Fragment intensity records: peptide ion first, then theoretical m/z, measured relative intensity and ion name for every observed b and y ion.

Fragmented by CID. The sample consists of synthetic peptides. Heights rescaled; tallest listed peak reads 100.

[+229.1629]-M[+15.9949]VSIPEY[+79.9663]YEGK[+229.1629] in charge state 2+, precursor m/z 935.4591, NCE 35
[376.276, 3] y1
[377.206, 5] b1
[433.297, 9] y2
[476.274, 5] b2
[562.340, 3] y3
[563.306, 12] b3
[676.390, 28] b4
[725.403, 3] y4
[902.485, 21] b6
[968.433, 5] y5
[1097.475, 2] y6
[1194.528, 100] y7
[1307.612, 11] y8
[1308.578, 2] b8
[1394.644, 15] y9
[1437.621, 5] b9
[1493.713, 7] y10
[1494.642, 2] b10

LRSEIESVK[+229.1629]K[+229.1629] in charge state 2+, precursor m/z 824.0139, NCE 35
[300.179, 2] b5++
[376.276, 36] y1
[408.217, 2] b7++
[486.267, 2] b4
[524.842, 12] y5++
[581.384, 3] y6++
[599.351, 3] b5
[636.380, 25] b9++
[645.905, 4] y7++
[689.421, 100] y8++
[728.394, 20] b6
[733.534, 6] y2
[767.472, 7] y9++
[815.426, 40] b7
[832.602, 3] y3
[919.634, 11] y4
[1048.677, 7] y5
[1161.761, 1] y6
[1271.752, 14] b9
[1290.803, 4] y7

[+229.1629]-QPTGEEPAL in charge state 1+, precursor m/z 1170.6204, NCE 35
[358.229, 9] b1
[556.329, 5] b3
[613.351, 4] b4
[742.393, 32] b5
[813.399, 41] y8
[871.436, 100] b6
[968.489, 4] b7
[1039.526, 19] b8

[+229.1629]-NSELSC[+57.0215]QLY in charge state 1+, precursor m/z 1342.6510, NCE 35
[431.245, 3] b2
[560.288, 20] b3
[673.372, 22] b4
[760.404, 17] b5
[920.435, 16] b6
[1048.493, 82] b7
[1161.577, 100] b8

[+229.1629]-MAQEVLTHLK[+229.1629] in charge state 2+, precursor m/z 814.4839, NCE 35
[361.211, 24] b1
[376.276, 100] y1
[432.248, 23] b2
[470.313, 3] y6++
[489.360, 62] y2
[560.306, 24] b3
[570.308, 16] b8++
[626.419, 66] y3
[626.850, 17] b9++
[634.382, 8] y9++
[689.349, 65] b4
[727.466, 64] y4
[788.417, 55] b5
[840.550, 60] y5
[901.501, 40] b6
[939.619, 44] y6
[1002.549, 62] b7
[1068.661, 27] y7
[1139.608, 27] b8
[1196.720, 15] y8
[1252.692, 35] b9
[1267.757, 41] y9

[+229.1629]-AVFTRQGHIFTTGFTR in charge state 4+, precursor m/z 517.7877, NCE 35
[175.119, 2] y1
[276.167, 2] y2
[291.156, 2] y5++
[341.680, 1] y6++
[376.215, 26] b8+++
[400.276, 1] b2
[402.750, 2] b5++
[413.910, 38] b9+++
[415.214, 3] y7++
[422.219, 2] y11+++
[423.235, 7] y3
[462.933, 65] b10+++
[466.779, 2] b6++
[471.756, 5] y8++
[474.253, 5] y12+++
[480.257, 29] y4
[495.290, 10] b7++
[496.616, 18] b11+++
[507.936, 7] y13+++
[530.298, 9] b12+++
[540.285, 2] y9++
[547.344, 2] b3
[549.305, 9] b13+++
[556.958, 1] y14+++
[563.820, 100] b8++
[568.796, 3] y10++
[581.304, 26] y5
[589.981, 4] y15+++
[598.328, 3] b14+++
[620.362, 55] b9++
[632.011, 4] b15+++
[632.825, 4] y11++
[648.392, 2] b4
[682.352, 46] y6
[693.896, 12] b10++
[744.420, 6] b11++
[823.454, 1] b13++
[829.420, 17] y7

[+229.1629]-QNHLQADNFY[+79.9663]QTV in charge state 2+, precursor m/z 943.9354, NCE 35
[347.193, 2] y3
[358.229, 2] b1
[461.259, 1] b6++
[472.272, 4] b2
[575.794, 10] b8++
[609.331, 13] b3
[649.328, 28] b9++
[708.303, 2] y11++
[722.415, 24] b4
[737.291, 2] y5
[770.843, 40] b10++
[834.872, 100] b11++
[850.473, 38] b5
[851.333, 19] y6
[885.396, 38] b12++
[921.510, 25] b6
[966.360, 2] y7
[1036.537, 39] b7
[1037.398, 20] y8
[1150.580, 15] b8
[1165.456, 4] y9
[1278.540, 3] y10
[1297.649, 22] b9
[1415.599, 2] y11
[1529.642, 1] y12
[1540.678, 15] b10

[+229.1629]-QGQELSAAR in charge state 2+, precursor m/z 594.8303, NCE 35
[175.119, 13] y1
[259.158, 2] y5++
[317.193, 6] y3
[358.229, 39] b1
[387.709, 7] y7++
[404.225, 11] y4
[415.250, 18] b2
[416.220, 4] y8++
[517.309, 89] y5
[543.309, 21] b3
[646.352, 12] y6
[672.351, 100] b4
[774.410, 15] y7
[785.435, 34] b5
[831.432, 96] y8
[872.468, 25] b6
[943.505, 37] b7
[1014.542, 60] b8

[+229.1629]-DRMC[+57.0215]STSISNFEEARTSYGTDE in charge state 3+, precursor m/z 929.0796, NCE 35
[345.197, 24] b1
[534.244, 29] b7++
[584.220, 12] y5
[590.786, 24] b8++
[634.302, 35] b9++
[671.252, 6] y6
[691.324, 100] b10++
[764.858, 29] b11++
[772.300, 6] y7
[792.369, 6] b4
[829.379, 94] b12++
[859.879, 12] y15++
[879.401, 18] b5
[893.901, 76] b13++
[903.395, 18] y16++
[999.438, 82] y9
[1007.470, 29] b15++
[1057.993, 12] b16++
[1067.481, 18] b7
[1101.510, 29] b17++
[1128.480, 41] y10
[1142.970, 6] y20++
[1180.565, 24] b8
[1183.041, 29] b18++
[1211.552, 35] b19++
[1221.021, 24] y21++
[1257.523, 41] y11
[1262.076, 24] b20++
[1267.597, 12] b9
[1319.589, 24] b21++
[1381.640, 6] b10
[1404.591, 18] y12
[1518.634, 12] y13
[1605.666, 18] y14

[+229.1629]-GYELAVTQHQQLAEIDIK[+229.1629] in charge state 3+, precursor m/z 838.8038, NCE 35
[376.276, 32] y1
[423.760, 2] y5++
[450.255, 3] b2
[489.360, 55] y2
[579.298, 8] b3
[579.850, 5] y8++
[604.387, 32] y3
[614.830, 23] b9++
[643.880, 4] y9++
[678.859, 78] b10++
[692.382, 14] b4
[712.409, 25] y10++
[717.471, 37] y4
[742.888, 100] b11++
[763.419, 30] b5
[776.438, 7] y11++
[799.430, 100] b12++
[826.962, 11] y12++
[846.513, 13] y5
[862.487, 26] b6
[876.496, 3] y13++
[899.470, 67] b14++
[912.015, 3] y14++
[917.551, 55] y6
[956.012, 26] b15++
[963.535, 14] b7
[968.557, 8] y15++
[1013.526, 53] b16++
[1030.635, 23] y7
[1033.078, 10] y16++
[1070.068, 9] b17++
[1091.593, 19] b8
[1114.610, 1] y17++
[1158.693, 15] y8
[1228.652, 8] b9
[1286.752, 8] y9
[1356.711, 1] b10
[1423.811, 2] y10
[1484.770, 2] b11

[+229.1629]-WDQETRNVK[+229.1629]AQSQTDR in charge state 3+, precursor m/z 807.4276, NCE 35
[416.250, 4] b1
[523.267, 3] b6++
[531.276, 41] b2
[580.288, 3] b7++
[581.823, 1] y8++
[606.284, 3] y5
[631.357, 13] y9++
[659.335, 6] b3
[688.378, 4] y10++
[734.343, 3] y6
[788.378, 24] b4
[808.451, 13] b9++
[816.953, 33] y12++
[843.970, 3] b10++
[881.474, 1] y13++
[889.425, 1] b5
[907.999, 4] b11++
[945.503, 36] y14++
[951.515, 1] b12++
[1003.017, 6] y15++
[1015.545, 4] b13++
[1045.526, 9] b6
[1066.068, 3] b14++
[1123.582, 100] b15++
[1162.638, 1] y8
[1261.706, 1] y9
[1375.749, 1] y10

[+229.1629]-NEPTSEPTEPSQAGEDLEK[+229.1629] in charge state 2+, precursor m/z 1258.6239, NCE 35
[376.276, 9] y1
[473.256, 24] b2
[505.318, 2] y2
[570.308, 1] b3
[618.402, 27] y3
[671.356, 4] b4
[716.362, 1] y11++
[733.429, 13] y4
[758.388, 10] b5
[815.412, 1] y13++
[862.472, 3] y5
[887.431, 53] b6
[919.493, 14] y6
[984.484, 3] b7
[990.531, 11] y7
[1022.500, 1] y17++
[1085.531, 8] b8
[1087.021, 3] y18++
[1118.589, 2] y8
[1205.621, 2] y9
[1214.574, 67] b9
[1302.674, 100] y10
[1311.627, 2] b10
[1398.659, 2] b11
[1431.716, 4] y11
[1526.717, 5] b12
[1532.764, 4] y12
[1597.754, 4] b13
[1629.817, 70] y13
[1758.859, 4] y14
[1783.818, 6] b15
[1845.891, 6] y15
[1898.845, 19] b16

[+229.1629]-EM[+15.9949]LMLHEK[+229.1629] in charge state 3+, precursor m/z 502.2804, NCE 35
[321.692, 100] y3++
[359.213, 6] b1
[376.276, 75] y1
[378.234, 17] y4++
[443.755, 5] y5++
[505.318, 27] y2
[506.248, 16] b2
[565.283, 30] b7++
[573.814, 8] y7++
[619.332, 29] b3
[642.377, 59] y3
[750.373, 40] b4
[755.461, 11] y4
[863.457, 52] b5